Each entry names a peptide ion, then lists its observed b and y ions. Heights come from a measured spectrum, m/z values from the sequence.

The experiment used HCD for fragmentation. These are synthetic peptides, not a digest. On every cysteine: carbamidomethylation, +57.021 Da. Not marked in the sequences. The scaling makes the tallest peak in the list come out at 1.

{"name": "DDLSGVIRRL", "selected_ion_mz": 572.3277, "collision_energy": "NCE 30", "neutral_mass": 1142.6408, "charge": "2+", "mz": [132.1019,231.0612,288.2030,344.1452,357.2427,400.7587,431.1772,457.3007,506.7803,514.8142,587.2672,856.4523], "height": [0.080,0.050,0.020,0.050,0.010,0.150,0.020,1.000,0.080,0.530,0.010,0.010], "ann": ["y1","b2","y2","b3","y6++","y7++","b4","y8++","b9++","y9++","b6","b8"]}

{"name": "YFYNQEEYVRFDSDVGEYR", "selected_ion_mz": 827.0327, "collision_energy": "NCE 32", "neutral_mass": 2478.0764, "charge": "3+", "mz": [175.1190,311.1390,338.1823,524.2463,622.2888,623.3148,671.8229,753.3546,817.8759,825.3737,882.3972,940.4007,946.4265,1003.4479,1084.9796,1158.5138], "height": [0.180,0.560,0.250,0.070,0.060,0.550,0.050,0.270,0.350,0.250,0.420,0.150,0.430,0.550,1.000,0.160], "ann": ["y1","b2","y2","y4","y10++","y5","y11++","y12++","y13++","y7","y14++","y8","y15++","y16++","y17++","y18++"]}

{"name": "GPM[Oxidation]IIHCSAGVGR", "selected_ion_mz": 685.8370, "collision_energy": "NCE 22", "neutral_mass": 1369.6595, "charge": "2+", "mz": [175.1190,232.1404,302.1169,388.2303,415.2010,528.2850,546.2994,608.7999,657.3263,665.3439,706.3301,825.3746,843.3890,956.4731,1069.5571,1139.5336,1196.5551], "height": [0.070,0.210,0.110,0.130,0.240,0.420,0.190,0.160,0.140,0.240,0.330,0.080,1.000,0.520,0.230,0.120,0.070], "ann": ["y1","y2","b3","y4","b4","b5","y6","y11++","y12++","b6","y7","b7","y8","y9","y10","b11","b12"]}

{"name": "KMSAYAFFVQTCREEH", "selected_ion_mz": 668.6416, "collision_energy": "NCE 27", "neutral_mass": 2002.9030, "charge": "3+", "mz": [156.0768,260.1427,285.1194,347.1747,400.1940,414.1619,416.1743,418.2119,480.2036,529.7378,570.2631,581.2752,603.2720,652.3123,676.8062,712.3248,730.2937,793.8564,795.8814,799.3807,829.3750,831.3414,860.4027,872.8911,924.9240,938.4113,946.4492,959.4000,1045.5176,1058.4684,1205.5367,1352.6052,1423.6423], "height": [0.739,0.152,0.109,0.022,0.022,0.022,0.065,0.043,0.109,0.152,0.065,0.043,0.109,0.130,0.152,0.217,0.152,0.283,0.043,0.283,0.130,0.369,0.087,1.000,0.261,0.674,0.239,0.456,0.065,0.196,0.109,0.065,0.022], "ann": ["y1","b2","y2","b3","b7++","y3","y6++","b4","y7++","y8++","y4","b5","y9++","b6","y10++","y11++","y5","y12++","b13++","b7","y13++","y6","b14++","y14++","b15++","y15++","b8","y7","b9","y8","y9","y10","y11"]}

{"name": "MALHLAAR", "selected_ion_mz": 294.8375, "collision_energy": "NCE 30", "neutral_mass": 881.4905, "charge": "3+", "mz": [175.1190,203.0849,246.1561,284.1717,317.1932,340.7137,376.2323,430.2773,567.3362,680.4202], "height": [0.370,0.010,0.140,0.780,0.760,0.060,0.020,1.000,0.340,0.010], "ann": ["y1","b2","y2","y5++","y3","y6++","y7++","y4","y5","y6"]}

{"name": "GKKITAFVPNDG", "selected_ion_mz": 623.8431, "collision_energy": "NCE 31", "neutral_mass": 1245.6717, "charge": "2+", "mz": [186.1237,191.0663,305.1092,314.2187,402.1619,423.2658,427.3027,471.7922,501.2303,528.3504,528.8137,586.3271,599.3875,746.4559,845.5244,942.5771,1056.6200,1061.5626], "height": [0.040,0.040,0.080,0.040,1.000,0.030,0.060,0.020,0.100,0.040,0.030,0.040,0.060,0.120,0.610,0.010,0.010,0.010], "ann": ["b2","y2","y3","b3","y4","b8++","b4","b9++","y5","b5","b10++","b11++","b6","b7","b8","b9","b10","y10"]}

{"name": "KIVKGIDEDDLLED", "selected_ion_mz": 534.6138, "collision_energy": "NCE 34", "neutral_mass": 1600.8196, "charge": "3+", "mz": [134.0448,242.1863,263.0874,341.2547,376.1714,377.7447,442.2660,469.3497,499.7795,526.3712,557.2930,613.8350,639.4552,670.3770,754.4822,998.5517,1113.5786,1226.6627], "height": [1.000,0.057,0.200,0.157,0.014,0.014,0.014,0.043,0.057,0.029,0.657,0.186,0.043,0.029,0.043,0.014,0.143,0.043], "ann": ["y1","b2","y2","b3","y3","b7++","b8++","b4","b9++","b5","b10++","b11++","b6","b12++","b7","b9","b10","b11"]}

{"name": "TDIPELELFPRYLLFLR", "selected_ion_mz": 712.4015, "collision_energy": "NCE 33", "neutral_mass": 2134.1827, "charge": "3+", "mz": [175.1190,217.0819,330.1660,539.3320,612.8662,669.4083,733.9296,790.4716,854.9929,903.5193,960.0613,1017.5748], "height": [0.080,0.190,0.030,0.030,0.020,0.080,0.080,0.200,0.150,1.000,0.050,0.020], "ann": ["y1","b2","b3","y8++","y9++","y10++","y11++","y12++","y13++","y14++","y15++","y16++"]}

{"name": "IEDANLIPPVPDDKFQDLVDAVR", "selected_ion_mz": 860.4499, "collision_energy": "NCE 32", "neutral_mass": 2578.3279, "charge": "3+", "mz": [175.1190,243.1339,345.2245,358.1609,429.1980,460.2514,543.2409,653.3435,656.3250,672.4039,759.3834,769.4091,787.4308,808.9175,857.4440,896.9594,905.9703,915.4894,962.5124,963.5146,1062.5579,1190.6528,1305.6797,1517.7594,1713.8806,1810.9333], "height": [0.020,0.030,0.070,0.040,0.020,0.010,0.080,0.020,0.100,0.050,0.130,0.030,0.020,0.020,0.040,0.030,1.000,0.020,0.030,0.020,0.030,0.040,0.020,0.090,0.020,0.010], "ann": ["y1","b2","y3","b3","b4","y4","b5","y11++","b6","y6","y13++","b7","y7","y14++","y15++","b16++","y16++","y8","y17++","b9","y9","y10","y11","y13","y15","y16"]}

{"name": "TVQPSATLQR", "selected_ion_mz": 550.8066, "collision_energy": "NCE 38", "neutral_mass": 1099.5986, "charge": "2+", "mz": [175.1190,201.1234,303.1775,329.1819,386.7192,416.2616,426.2347,500.2827,517.3093,588.3464,675.3784,772.4312,900.4897], "height": [0.240,0.180,0.060,0.050,0.020,0.070,0.010,0.020,0.130,0.070,0.230,1.000,0.170], "ann": ["y1","b2","y2","b3","y7++","y3","b4","y9++","y4","y5","y6","y7","y8"]}

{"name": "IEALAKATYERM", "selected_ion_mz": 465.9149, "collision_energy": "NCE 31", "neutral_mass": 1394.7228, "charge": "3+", "mz": [150.0583,243.1339,306.1594,314.1711,427.2551,435.2020,449.7262,485.2448,498.2922,541.7868,577.3054,598.2654,641.8267,699.3130,770.3502,898.4451,969.4822,1082.5663], "height": [0.030,0.420,0.080,0.250,0.020,0.080,0.300,0.330,0.010,0.230,1.000,0.180,0.760,0.390,0.830,0.240,0.240,0.020], "ann": ["y1","b2","y2","b3","b4","y3","y7++","y8++","b5","y9++","y10++","y4","y11++","y5","y6","y7","y8","y9"]}